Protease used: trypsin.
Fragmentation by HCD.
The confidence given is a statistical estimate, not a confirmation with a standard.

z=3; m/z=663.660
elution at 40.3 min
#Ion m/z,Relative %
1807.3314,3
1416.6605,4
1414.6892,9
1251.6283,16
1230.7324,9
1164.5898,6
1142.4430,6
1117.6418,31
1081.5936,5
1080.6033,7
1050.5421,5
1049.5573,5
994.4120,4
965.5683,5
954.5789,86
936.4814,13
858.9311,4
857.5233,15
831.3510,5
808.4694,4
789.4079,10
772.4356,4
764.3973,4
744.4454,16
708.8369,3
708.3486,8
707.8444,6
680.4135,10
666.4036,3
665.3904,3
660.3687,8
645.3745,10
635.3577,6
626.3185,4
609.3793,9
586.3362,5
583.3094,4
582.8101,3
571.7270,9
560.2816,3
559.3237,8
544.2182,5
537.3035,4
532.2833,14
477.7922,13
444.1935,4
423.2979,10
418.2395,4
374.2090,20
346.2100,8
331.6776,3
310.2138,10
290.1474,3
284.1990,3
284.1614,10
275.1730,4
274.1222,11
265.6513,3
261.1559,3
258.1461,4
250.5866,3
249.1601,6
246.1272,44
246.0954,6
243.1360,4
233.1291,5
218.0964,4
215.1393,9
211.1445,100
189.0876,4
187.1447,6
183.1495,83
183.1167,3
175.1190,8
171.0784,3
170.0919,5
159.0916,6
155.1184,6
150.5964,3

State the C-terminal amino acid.
R = arginine.

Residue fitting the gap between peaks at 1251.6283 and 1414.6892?
That is a gap of 163.0609, so it matches tyrosine (Y) (residue mass 163.0633).

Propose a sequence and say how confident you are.
C(+57.02)LSTIYSDLFEELKDR (confidence 99%)

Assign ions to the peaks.
175.12 = y1 | 246.13 = a2 | 274.12 = b2 | 290.15 = y2 | 418.24 = y3 | 444.19 = b4-H2O | 626.32 = y10 2+ | 660.37 = y5 | 707.84 = y11 2+ | 708.35 = y11 2+ 13C | 764.40 = y12 2+ | 789.41 = y6 | 936.48 = y7 | 1049.56 = y8 | 1164.59 = y9 | 1251.63 = y10 | 1414.69 = y11
Probably mixed in: PLYPIVLWAQK [z=2] - 211.14 = b2 | 275.17 = y2 | 346.21 = y3 | 374.21 = b3 | 645.37 = y5 | 744.45 = y6 | 857.52 = y7 | 954.58 = y8 | 1117.64 = y9 | 1230.73 = y10